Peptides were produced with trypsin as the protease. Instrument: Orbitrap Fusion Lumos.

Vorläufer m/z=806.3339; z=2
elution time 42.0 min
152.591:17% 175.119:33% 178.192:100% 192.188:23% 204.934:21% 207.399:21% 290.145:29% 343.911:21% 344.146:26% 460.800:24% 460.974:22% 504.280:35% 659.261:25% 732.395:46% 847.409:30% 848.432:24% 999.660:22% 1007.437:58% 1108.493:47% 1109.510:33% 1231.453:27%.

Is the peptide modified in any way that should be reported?
Yes. On the peptide: carbamidomethylation on C4 and carbamidomethylation on C6.

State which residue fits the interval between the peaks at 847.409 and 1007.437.
They sit 160.028 apart, and that matches cysteine (C) with carbamidomethylation (residue mass 160.031).

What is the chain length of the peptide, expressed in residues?
The peptide has 13 residues.

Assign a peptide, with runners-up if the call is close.
LDDC(cam)TC(cam)DVETIDR
P(correct): 99%

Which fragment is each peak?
{"y1": 175.119, "y2": 290.145, "b3": 344.146, "y4": 504.280, "y6": 732.395, "y7": 847.409, "y8": 1007.437, "y9": 1108.493}

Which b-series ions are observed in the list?
b3.

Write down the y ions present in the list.
y1, y2, y4, y6, y7, y8 and y9.

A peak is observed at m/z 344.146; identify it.
Ion: b3. m/z: 344.146. Corresponds to the first 3 residues (LDD), charge 1+.

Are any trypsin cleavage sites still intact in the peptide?
Missed sites: 0.